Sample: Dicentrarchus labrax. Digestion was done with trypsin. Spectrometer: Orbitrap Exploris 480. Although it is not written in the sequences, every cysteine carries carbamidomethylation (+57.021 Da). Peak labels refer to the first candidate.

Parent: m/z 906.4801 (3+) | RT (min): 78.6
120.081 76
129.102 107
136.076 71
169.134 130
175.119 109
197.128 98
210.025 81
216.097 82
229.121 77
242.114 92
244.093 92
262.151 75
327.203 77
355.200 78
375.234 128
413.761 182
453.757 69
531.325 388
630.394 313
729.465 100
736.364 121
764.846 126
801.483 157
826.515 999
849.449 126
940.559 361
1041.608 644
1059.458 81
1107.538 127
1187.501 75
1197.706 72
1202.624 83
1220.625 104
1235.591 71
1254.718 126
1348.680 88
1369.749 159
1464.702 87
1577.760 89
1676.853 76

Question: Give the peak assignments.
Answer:
y1 +R	175.119
y2 +S	262.151
y3 +I	375.234
y5 +GV	531.325
y6 +V	630.394
y7 +V	729.465
y8 +P	826.515
y8(2+)	413.761
y9 +N	940.559
y10 +T	1041.608
y12 +GV	1197.706
y13 +G	1254.718
y14 +D	1369.749
b2 +ID	229.121
b7	736.364
b8 +I	849.449
b11 +GNS	1107.538
b12 +L	1220.625
b13 +Q	1348.680
b16 +DGG	1577.760
b12-H2O	1202.624
int PV-CO	169.134
int PV	197.128
int TN	216.097
int QD	244.093

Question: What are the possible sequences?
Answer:
  IDGAEIHIGNSLQDGGVTNPVVGVISR: confident

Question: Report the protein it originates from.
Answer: F5/8 type C domain-containing protein (LOC127367577, A0A8C4DJV4), residues 95 to 121.